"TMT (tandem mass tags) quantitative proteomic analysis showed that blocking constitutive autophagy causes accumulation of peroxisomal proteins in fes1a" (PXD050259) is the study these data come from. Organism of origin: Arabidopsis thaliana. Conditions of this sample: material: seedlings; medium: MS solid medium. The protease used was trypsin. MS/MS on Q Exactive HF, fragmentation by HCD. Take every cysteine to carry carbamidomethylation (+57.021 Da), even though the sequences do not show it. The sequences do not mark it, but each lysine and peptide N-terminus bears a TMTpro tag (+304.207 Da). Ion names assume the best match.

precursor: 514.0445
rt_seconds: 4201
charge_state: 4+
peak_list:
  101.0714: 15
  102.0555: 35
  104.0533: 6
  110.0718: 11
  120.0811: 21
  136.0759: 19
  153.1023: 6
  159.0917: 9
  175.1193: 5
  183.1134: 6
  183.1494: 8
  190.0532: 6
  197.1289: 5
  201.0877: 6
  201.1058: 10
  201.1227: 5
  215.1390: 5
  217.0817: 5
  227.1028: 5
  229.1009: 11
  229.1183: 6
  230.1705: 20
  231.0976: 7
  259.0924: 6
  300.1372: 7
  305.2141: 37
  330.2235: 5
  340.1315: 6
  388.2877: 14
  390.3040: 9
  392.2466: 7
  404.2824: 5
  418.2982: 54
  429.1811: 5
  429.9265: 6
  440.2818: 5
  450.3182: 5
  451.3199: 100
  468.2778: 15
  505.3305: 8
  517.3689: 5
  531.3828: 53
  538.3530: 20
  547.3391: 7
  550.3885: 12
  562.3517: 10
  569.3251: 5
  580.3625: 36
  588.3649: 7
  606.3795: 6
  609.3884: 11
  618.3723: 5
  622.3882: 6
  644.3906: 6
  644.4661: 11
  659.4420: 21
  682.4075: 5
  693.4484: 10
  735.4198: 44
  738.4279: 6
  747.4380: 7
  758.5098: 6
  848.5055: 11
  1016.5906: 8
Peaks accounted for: 101.0714 [imm Q]; 102.0555 [imm E]; 104.0533 [imm M]; 300.1372 [internal-PMA]; 305.2141 [intact tag]; 390.3040 [a1+]; 418.2982 [b1+]; 429.1811 [internal-EPMA]; 451.3199 [y1+]; 531.3828 [b2+]; 538.3530 [y2+]; 609.3884 [y3+]; 659.4420 [b3+]; 738.4279 [y4+]; 758.5098 [b4+]; 1016.5906 [b6+]
Call: LIQVEEPMAEASK
Match confidence: high
Next best: none in contention
PTMs: only the fixed ones
Chemical formula: C78[13C]14H155N17[15N]4O28S
Monoisotopic mass: 2052.1422 Da
Cleavages seen: 9 of 12
Order taken from the database: P7-A9